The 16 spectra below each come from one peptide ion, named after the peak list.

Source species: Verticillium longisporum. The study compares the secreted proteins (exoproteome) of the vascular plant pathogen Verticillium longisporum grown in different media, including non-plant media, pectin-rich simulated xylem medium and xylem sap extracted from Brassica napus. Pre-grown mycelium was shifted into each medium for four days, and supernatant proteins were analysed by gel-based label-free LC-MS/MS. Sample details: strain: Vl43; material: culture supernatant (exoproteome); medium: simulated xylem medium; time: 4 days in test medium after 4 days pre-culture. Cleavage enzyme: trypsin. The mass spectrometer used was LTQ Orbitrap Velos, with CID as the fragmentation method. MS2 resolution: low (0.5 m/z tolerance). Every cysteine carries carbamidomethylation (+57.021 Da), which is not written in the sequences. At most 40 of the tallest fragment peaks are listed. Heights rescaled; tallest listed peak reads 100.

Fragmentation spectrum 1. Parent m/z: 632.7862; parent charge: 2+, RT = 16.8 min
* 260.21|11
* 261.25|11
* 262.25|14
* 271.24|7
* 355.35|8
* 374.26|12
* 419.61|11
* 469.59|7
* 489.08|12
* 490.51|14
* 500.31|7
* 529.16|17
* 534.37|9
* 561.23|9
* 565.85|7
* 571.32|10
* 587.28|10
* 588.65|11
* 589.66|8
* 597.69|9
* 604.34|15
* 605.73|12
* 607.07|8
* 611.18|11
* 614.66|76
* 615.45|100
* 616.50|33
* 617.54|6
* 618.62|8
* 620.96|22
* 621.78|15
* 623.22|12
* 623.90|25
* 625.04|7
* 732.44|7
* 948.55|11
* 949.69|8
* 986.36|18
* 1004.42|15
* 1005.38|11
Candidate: GDGSTDDTAALNK
Posterior probability: 0.90
Modified residues: none; Chemical formula: C49H81N15O24; Mass error: -0.0 ppm
Fragment ions:
y2: 261.25
y3: 374.26
y7: 732.44
y9: 948.55
y12 2+: 604.34
b11: 1004.42
b11-H2O: 986.36
precursor-H2O 2+: 623.90
y9 isotope: 949.69
b11 isotope: 1005.38

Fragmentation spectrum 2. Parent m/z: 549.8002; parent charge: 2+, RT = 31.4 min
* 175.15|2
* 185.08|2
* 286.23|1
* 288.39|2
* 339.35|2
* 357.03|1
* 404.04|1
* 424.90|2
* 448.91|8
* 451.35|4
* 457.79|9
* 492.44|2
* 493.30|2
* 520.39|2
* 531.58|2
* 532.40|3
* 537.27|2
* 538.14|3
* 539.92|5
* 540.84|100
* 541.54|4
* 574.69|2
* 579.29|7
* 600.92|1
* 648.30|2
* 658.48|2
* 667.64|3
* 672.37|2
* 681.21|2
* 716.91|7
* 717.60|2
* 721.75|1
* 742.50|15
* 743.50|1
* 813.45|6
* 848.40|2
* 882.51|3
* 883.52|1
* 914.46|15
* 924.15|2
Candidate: LATAYQYLR
Posterior probability: 0.99
Modified residues: none; Chemical formula: C51H79N13O14; Mass error: -1.0 ppm
Fragment ions:
y3: 451.35
y4: 579.29
y5: 742.50
y6: 813.45
y7: 914.46
y7 2+: 457.79
y8 2+: 493.30
y7-H2O 2+: 448.91
b4-H2O: 339.35
precursor-H2O 2+: 540.84
y5 isotope: 743.50

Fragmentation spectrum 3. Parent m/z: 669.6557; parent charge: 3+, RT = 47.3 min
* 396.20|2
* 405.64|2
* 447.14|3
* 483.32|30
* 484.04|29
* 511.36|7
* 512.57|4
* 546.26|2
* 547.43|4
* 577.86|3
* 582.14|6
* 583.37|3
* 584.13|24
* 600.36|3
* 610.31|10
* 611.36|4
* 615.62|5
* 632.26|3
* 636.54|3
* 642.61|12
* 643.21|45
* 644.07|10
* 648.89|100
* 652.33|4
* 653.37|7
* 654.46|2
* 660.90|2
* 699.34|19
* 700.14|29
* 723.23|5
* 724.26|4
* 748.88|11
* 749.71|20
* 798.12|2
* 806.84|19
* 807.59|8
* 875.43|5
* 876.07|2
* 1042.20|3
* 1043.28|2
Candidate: (pyro)-QM(ox)HDVLGFDGVRPAYFR
Posterior probability: 0.99
Modified residues: cyclisation to pyroglutamate on the N-terminus and oxidation on M2; Chemical formula: C91H131N25O25S; Mass error: -0.8 ppm
Fragment ions:
y5: 653.37
y8 2+: 483.32
y11 2+: 643.21
y12 2+: 699.34
y13 2+: 748.88
y14 2+: 806.84
y15 3+: 584.13
b3: 396.20
b4: 511.36
b5: 610.31
b6: 723.23
b5 isotope: 611.36
y5 isotope: 654.46

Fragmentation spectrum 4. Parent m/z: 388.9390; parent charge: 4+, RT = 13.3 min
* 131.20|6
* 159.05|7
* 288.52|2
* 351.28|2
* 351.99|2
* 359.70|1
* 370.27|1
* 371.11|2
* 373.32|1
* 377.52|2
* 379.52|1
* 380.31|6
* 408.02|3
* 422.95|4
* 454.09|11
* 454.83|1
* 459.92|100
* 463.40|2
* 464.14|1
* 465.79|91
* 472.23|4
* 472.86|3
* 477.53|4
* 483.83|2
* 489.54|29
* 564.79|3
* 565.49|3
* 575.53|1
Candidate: SAEHGQEISHQTTK
Posterior probability: 0.99
Modified residues: none; Chemical formula: C63H101N21O25; Mass error: -0.5 ppm
Fragment ions:
y4: 477.53
y7 2+: 408.02
y11 3+: 422.95
y12 3+: 465.79
y13 3+: 489.54
y12-H2O 3+: 459.92
a2: 131.20

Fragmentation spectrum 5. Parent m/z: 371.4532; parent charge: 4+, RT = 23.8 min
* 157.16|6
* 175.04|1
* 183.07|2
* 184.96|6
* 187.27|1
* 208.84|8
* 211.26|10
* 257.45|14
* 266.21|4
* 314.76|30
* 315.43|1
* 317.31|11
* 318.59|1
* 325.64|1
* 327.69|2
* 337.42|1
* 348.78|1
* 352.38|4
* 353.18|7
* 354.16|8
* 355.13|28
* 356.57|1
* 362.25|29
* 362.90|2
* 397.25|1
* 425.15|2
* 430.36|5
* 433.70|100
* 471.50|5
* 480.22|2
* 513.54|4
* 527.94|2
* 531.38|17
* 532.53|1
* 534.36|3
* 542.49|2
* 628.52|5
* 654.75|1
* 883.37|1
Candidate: AIDEIHATTDIKR
Posterior probability: 0.99
Modified residues: none; Chemical formula: C63H107N19O22; Mass error: -0.1 ppm
Fragment ions:
y3 2+: 208.84
y4: 531.38
y4 2+: 266.21
y8 3+: 314.76
y9 3+: 352.38
y11 3+: 433.70
b2: 184.96
b10 2+: 534.36
y4-H2O: 513.54
y4 isotope: 532.53

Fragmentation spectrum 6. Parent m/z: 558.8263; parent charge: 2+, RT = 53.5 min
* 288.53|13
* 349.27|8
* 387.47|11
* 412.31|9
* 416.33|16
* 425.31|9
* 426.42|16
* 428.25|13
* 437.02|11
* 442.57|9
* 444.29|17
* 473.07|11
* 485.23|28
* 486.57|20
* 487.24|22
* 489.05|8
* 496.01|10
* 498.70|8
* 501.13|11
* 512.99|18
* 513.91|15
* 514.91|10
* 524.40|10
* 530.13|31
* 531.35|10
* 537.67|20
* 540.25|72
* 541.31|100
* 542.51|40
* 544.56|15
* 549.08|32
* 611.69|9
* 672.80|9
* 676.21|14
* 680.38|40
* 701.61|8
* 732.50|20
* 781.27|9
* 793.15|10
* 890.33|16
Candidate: SSIQERKIR
Posterior probability: 0.90
Modified residues: none; Chemical formula: C46H85N17O15; Mass error: -2.7 ppm
Fragment ions:
y2 or b3: 288.53
b4 or y3: 416.33

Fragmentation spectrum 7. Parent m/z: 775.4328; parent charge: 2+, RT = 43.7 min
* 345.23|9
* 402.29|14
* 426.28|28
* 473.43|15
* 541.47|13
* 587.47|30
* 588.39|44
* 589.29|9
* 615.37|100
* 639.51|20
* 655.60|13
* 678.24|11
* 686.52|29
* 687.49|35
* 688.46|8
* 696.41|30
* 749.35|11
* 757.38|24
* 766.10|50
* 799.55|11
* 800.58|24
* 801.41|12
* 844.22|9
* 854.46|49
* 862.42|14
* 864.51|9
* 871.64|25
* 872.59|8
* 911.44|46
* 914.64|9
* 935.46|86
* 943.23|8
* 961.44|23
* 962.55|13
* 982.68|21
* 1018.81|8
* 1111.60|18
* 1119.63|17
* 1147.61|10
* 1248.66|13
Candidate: ILLVEAGPAAPDDLR
Posterior probability: 0.99
Modified residues: none; Chemical formula: C69H116N18O22; Mass error: -0.1 ppm
Fragment ions:
y5: 615.37
y6: 686.52
y7: 757.38
y8: 854.46
y9: 911.44
y10: 982.68
y11: 1111.60
b6: 639.51
b7: 696.41
b9: 864.51
b10: 935.46
b12: 1147.61
precursor-H2O 2+: 766.10

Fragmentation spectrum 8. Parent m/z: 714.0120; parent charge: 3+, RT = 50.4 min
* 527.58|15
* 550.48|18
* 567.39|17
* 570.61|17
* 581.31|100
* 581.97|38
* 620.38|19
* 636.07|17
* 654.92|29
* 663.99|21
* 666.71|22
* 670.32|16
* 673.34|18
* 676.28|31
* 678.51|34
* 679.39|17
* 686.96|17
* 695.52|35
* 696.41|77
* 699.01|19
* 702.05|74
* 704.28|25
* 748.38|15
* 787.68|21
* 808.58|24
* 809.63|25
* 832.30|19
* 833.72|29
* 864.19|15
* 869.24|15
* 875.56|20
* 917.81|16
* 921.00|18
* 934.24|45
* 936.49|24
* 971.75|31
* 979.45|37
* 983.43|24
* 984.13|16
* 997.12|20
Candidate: SLVDSSENFPQGAEEYLVR
Posterior probability: 0.90
Modified residues: none; Chemical formula: C93H142N24O34; Mass error: +1.0 ppm
Fragment ions:
y4: 550.48
y6: 808.58
y8: 936.49
y10 2+: 581.31
y11 2+: 654.92
y16 2+: 921.00
b8: 832.30
b9: 979.45
b17 2+: 934.24
b18 2+: 983.43

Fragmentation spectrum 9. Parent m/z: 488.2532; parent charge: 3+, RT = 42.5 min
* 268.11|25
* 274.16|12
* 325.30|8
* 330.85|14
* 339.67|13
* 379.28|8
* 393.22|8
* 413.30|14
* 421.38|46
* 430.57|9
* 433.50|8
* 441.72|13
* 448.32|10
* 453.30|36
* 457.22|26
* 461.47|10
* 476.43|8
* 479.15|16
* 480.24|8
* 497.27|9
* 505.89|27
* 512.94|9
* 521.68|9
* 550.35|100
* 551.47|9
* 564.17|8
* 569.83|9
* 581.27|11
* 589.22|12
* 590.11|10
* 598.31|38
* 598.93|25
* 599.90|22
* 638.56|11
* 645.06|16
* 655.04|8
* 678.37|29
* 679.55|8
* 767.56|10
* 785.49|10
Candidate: GPLGQGAGFQEFVR
Posterior probability: 0.99
Modified residues: none; Chemical formula: C66H99N19O19; Mass error: +0.9 ppm
Fragment ions:
y2: 274.16
y3: 421.38
y4: 550.35
y5: 678.37
y6 2+: 413.30
y7 2+: 441.72
y9 2+: 505.89
y10 2+: 569.83
y11 2+: 598.31
y12 2+: 655.04
b3: 268.11
b4: 325.30
b5: 453.30
b7: 581.27
b8: 638.56
b9: 785.49
b9 2+: 393.22
b10 2+: 457.22
b13 2+: 645.06
b11-H2O 2+: 512.94
y4 isotope: 551.47
y5 isotope: 679.55

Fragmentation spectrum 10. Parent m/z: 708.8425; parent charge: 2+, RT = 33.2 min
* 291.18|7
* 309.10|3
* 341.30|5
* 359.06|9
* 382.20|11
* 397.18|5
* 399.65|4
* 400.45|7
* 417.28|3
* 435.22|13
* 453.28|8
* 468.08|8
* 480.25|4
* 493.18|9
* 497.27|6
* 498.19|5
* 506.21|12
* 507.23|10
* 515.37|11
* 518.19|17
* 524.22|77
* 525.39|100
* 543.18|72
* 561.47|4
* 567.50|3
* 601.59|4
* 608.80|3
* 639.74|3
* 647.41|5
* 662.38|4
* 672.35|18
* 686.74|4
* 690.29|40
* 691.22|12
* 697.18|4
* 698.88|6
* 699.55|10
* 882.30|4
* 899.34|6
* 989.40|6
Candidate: TVNLDNLEPNCK
Posterior probability: 0.90
Modified residues: only the fixed ones; Chemical formula: C58H97N17O22S; Mass error: -0.7 ppm
Fragment ions:
y4: 518.19
y5: 647.41
y8: 989.40
y10 2+: 608.80
b5: 543.18
b8: 899.34
b5-H2O: 525.39
b8-NH3: 882.30
a5: 515.37
precursor-H2O 2+: 699.55

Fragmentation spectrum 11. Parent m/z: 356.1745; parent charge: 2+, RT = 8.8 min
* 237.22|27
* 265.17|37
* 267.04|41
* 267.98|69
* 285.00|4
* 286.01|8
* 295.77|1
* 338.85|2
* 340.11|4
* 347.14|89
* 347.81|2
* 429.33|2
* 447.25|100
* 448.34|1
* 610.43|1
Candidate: TYSGGAR
Posterior probability: 0.90
Modified residues: none; Chemical formula: C29H46N10O11; Mass error: -0.4 ppm
Fragment ions:
y5: 447.25
b2: 265.17
y3-NH3: 286.01
y5-H2O: 429.33
a2: 237.22
precursor-H2O 2+: 347.14

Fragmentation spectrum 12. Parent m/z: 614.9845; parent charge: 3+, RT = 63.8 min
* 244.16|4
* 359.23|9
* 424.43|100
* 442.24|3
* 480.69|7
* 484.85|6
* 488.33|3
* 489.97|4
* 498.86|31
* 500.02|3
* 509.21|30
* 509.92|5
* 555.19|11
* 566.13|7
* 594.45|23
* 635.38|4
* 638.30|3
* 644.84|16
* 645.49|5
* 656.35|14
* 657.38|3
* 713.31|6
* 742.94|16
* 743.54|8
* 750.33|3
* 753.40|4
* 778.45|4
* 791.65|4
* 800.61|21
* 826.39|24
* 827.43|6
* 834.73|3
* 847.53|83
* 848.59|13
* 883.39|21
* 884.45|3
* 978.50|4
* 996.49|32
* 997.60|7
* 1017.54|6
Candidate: GWDPVTGLGLPDFEALR
Posterior probability: 0.99
Modified residues: none; Chemical formula: C85H127N21O25; Mass error: +0.3 ppm
Fragment ions:
y3: 359.23
y4: 488.33
y5: 635.38
y6: 750.33
y7: 847.53
y7 2+: 424.43
y8 2+: 480.69
y9: 1017.54
y9 2+: 509.21
y11 2+: 594.45
y12 2+: 644.84
y15 2+: 800.61
b2: 244.16
b5: 555.19
b6: 656.35
b7: 713.31
b8: 826.39
b9: 883.39
b9 2+: 442.24
b10: 996.49
b10 2+: 498.86
b15 2+: 778.45
b6-H2O: 638.30
b10-H2O: 978.50
y14 2+ or b14 2+: 742.94
b6 isotope: 657.38
b8 isotope: 827.43
y7 isotope: 848.59
b10 isotope: 997.60

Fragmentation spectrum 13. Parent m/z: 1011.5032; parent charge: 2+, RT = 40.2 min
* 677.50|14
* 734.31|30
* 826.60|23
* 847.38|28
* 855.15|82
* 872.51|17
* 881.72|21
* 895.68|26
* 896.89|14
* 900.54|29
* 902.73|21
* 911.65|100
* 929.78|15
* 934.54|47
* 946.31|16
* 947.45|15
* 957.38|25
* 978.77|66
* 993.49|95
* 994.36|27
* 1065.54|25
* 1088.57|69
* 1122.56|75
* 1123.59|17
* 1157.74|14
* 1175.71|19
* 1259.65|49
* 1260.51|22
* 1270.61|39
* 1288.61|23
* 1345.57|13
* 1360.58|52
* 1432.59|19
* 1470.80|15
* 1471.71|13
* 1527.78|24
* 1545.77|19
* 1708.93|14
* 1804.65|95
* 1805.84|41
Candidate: SIIGYQTHGMSIGSLGSDAK
Posterior probability: 0.99
Modified residues: none; Chemical formula: C86H140N24O30S; Mass error: +1.5 ppm
Fragment ions:
y7: 677.50
y8: 734.31
y9: 847.38
y10: 934.54
y11: 1065.54
y12: 1122.56
y13: 1259.65
y14: 1360.58
y16 2+: 826.60
y17: 1708.93
y17 2+: 855.15
y18 2+: 911.65
b8: 900.54
b9: 957.38
b10: 1088.57
b11: 1175.71
b12: 1288.61
b13: 1345.57
b14: 1432.59
b15: 1545.77
b18: 1804.65
y15-H2O: 1470.80
b11-H2O: 1157.74
b12-H2O: 1270.61
b15-H2O: 1527.78
a8: 872.51
y12 isotope: 1123.59
y13 isotope: 1260.51
y15-H2O isotope: 1471.71
b18 isotope: 1805.84

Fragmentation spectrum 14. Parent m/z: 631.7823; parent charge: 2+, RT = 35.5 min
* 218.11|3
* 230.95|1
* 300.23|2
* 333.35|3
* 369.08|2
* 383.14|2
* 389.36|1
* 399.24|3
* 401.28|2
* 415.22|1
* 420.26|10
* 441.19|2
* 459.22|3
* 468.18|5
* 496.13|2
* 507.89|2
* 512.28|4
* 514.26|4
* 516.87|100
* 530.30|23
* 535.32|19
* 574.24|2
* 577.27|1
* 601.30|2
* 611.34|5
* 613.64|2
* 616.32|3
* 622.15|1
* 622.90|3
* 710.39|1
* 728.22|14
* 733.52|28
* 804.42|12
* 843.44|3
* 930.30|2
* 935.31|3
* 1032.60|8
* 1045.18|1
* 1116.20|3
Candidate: DDPMAVVDSDAK
Posterior probability: 0.99
Modified residues: none; Chemical formula: C51H83N13O22S; Mass error: +0.3 ppm
Fragment ions:
y2: 218.11
y3: 333.35
y4: 420.26
y5: 535.32
y7: 733.52
y8: 804.42
y9: 935.31
y9 2+: 468.18
y10: 1032.60
y10 2+: 516.87
b4: 459.22
b5: 530.30
b7: 728.22
b8: 843.44
b9: 930.30
y6-H2O: 616.32
b5-H2O: 512.28
b6-H2O: 611.34
precursor-H2O 2+: 622.90

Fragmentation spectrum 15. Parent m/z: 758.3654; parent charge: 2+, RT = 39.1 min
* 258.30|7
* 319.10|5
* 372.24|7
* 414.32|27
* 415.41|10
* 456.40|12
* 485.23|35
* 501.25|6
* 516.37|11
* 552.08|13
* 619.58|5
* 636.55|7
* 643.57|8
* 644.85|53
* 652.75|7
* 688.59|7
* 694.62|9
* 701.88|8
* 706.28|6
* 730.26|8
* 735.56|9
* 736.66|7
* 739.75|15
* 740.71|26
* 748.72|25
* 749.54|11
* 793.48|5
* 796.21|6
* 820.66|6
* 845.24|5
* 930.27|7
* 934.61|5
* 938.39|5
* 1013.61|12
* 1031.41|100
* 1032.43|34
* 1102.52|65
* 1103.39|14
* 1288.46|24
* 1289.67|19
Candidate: NLWAPDISYHDGK
Posterior probability: 0.99
Modified residues: none; Chemical formula: C69H98N18O21; Mass error: +0.6 ppm
Fragment ions:
y3: 319.10
y4: 456.40
y6: 706.28
y8: 934.61
y9: 1031.41
y9 2+: 516.37
y10: 1102.52
y10 2+: 552.08
y11: 1288.46
y11 2+: 644.85
b3: 414.32
b4: 485.23
y9-H2O: 1013.61
b7-NH3: 793.48
b3 isotope: 415.41
y9 isotope: 1032.43
y10 isotope: 1103.39

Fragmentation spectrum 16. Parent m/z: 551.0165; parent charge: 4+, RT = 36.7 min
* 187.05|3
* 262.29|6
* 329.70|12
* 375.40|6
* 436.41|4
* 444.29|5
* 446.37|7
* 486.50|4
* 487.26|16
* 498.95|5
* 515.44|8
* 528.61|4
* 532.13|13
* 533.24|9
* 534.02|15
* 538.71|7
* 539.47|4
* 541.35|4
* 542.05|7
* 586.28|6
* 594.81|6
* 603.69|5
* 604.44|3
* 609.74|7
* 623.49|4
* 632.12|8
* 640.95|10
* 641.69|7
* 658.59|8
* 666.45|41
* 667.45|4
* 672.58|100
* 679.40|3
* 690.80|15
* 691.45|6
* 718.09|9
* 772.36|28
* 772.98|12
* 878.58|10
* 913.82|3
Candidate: SVFGPAHDSHM(ox)VVYPDALSR
Posterior probability: 0.90
Modified residues: oxidation on M11; Chemical formula: C97H145N27O30S; Mass error: -0.1 ppm
Fragment ions:
y2: 262.29
y3: 375.40
y4: 446.37
y6: 658.59
y6 2+: 329.70
y18 3+: 672.58
b2: 187.05
b13 2+: 690.80
b14 2+: 772.36
b14 3+: 515.44
b16 2+: 878.58
y18-H2O 3+: 666.45
b6-H2O: 541.35